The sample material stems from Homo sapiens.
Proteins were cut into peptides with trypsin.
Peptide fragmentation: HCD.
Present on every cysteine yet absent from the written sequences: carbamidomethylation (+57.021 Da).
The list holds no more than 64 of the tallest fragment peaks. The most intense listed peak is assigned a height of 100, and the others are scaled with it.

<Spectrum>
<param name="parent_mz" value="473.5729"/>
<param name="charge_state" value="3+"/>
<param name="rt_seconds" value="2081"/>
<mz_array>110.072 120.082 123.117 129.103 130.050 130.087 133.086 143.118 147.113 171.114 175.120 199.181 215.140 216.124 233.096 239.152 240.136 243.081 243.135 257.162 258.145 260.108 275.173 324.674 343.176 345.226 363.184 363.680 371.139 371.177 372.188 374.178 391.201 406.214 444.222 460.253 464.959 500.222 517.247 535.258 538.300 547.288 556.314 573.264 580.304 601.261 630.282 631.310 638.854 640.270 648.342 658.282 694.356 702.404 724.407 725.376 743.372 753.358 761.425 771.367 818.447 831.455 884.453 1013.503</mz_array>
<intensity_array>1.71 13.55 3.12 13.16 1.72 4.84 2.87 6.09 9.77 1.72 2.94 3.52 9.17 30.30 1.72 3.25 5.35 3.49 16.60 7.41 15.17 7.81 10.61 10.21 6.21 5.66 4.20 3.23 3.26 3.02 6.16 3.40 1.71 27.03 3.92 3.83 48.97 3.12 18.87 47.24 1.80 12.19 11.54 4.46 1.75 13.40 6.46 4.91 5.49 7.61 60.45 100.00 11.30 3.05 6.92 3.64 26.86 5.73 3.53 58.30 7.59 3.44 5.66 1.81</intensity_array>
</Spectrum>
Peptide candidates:
* ARDEEGLLEMQK, 99%
Calculated monoisotopic mass: 1417.6871 Da
Error: +6.9 ppm
Cleavages seen: 8 of 11
Taxon: Homo sapiens
Measured neutral mass: 1417.697 Da
Stretches of unproven order: A1-D3
Fragment ions:
ion	m/z
y(1)-H2O	129.10
y(1)-NH3	130.09
int. GL-CO	143.12
y(1)	147.11
int. GL	171.11
int. LE-CO	215.14
int. LE	243.14
y(2)-H2O	257.16
y(2)-NH3	258.15
int. MQ	260.11
y(2)	275.17
y(5)^2	324.67
b(3)	343.18
int. LEM	374.18
y(3)	406.21
y(4)-H2O	517.25
y(4)	535.26
a(5)	573.26
b(5)	601.26
y(5)-NH3	631.31
b(6)-H2O	640.27
y(5)	648.34
b(6)	658.28
a(7)	743.37
b(7)-H2O	753.36
y(6)	761.43
b(7)	771.37
y(7)	818.45
b(8)	884.45
b(9)	1013.50